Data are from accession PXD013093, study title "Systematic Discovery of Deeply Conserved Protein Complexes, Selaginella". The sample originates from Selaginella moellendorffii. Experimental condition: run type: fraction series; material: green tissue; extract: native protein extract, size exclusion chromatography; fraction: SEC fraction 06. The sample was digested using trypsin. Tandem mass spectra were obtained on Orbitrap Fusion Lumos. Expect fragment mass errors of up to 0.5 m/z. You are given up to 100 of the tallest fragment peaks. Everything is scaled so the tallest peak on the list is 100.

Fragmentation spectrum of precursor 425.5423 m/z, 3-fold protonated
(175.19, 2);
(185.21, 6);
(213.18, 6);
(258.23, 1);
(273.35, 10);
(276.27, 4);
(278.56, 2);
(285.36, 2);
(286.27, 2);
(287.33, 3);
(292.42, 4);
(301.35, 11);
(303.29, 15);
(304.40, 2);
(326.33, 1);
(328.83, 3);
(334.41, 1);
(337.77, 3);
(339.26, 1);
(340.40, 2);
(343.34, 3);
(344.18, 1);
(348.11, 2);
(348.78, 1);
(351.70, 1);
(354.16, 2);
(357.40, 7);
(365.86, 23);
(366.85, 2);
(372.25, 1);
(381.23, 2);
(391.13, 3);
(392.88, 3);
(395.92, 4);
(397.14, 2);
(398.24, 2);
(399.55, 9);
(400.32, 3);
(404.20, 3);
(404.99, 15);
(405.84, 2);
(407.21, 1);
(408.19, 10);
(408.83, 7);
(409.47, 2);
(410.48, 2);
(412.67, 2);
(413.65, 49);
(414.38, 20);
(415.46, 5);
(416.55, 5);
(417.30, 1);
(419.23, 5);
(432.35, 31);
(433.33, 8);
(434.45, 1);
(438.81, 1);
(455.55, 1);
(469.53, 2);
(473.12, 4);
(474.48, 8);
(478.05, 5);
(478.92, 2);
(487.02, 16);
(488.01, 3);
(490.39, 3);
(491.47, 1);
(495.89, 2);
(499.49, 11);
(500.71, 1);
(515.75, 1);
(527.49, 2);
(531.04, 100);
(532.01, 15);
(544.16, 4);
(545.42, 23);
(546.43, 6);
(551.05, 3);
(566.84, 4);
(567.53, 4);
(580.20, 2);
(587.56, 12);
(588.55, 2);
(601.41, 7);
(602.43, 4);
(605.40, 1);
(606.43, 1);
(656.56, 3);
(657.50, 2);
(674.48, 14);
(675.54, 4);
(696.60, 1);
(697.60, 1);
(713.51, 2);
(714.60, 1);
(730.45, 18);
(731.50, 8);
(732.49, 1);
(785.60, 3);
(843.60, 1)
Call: FHSTQELEQR
ID confidence: firm
Chemical formula: C54H83N17O19; Calculated monoisotopic mass: 1273.6051 Da; Precursor error: -0.0 ppm; Measured neutral mass: 1273.605 Da
Assigned peaks: 175.19 -> y1, 273.35 -> y4(2+), 301.35 -> b5(2+), 303.29 -> y2, 337.77 -> y5(2+), 365.86 -> b6(2+), 432.35 -> y3, 433.33 -> y3 M+1, 487.02 -> b8(2+) or y8-18(2+), 545.42 -> y4, 546.43 -> y4 M+1, 601.41 -> b5, 674.48 -> y5, 675.54 -> y5 M+1, 730.45 -> b6, 731.50 -> b6 M+1